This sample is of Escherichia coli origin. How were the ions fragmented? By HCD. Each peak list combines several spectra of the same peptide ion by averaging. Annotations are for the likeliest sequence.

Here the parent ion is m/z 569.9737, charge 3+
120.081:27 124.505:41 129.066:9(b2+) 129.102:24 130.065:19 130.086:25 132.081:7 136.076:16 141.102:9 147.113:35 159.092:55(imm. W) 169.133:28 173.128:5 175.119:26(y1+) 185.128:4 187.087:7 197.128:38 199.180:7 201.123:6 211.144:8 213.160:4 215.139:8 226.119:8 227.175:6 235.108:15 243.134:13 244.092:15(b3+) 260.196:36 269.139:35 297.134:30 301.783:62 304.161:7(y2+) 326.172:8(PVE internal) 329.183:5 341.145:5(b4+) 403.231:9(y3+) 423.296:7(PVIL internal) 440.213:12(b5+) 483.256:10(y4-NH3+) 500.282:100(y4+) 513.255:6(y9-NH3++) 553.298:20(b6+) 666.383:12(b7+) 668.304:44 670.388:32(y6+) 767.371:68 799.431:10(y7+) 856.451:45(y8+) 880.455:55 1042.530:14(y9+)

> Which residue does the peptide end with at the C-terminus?
Arginine [R].

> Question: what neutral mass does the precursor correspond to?
With 1.00728 as the proton mass, (m/z − 1.00728) × 3 = 1706.899 Da.

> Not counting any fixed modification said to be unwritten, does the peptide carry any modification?
Negative.

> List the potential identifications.
AGDPVILWGEGLPVER (0.99)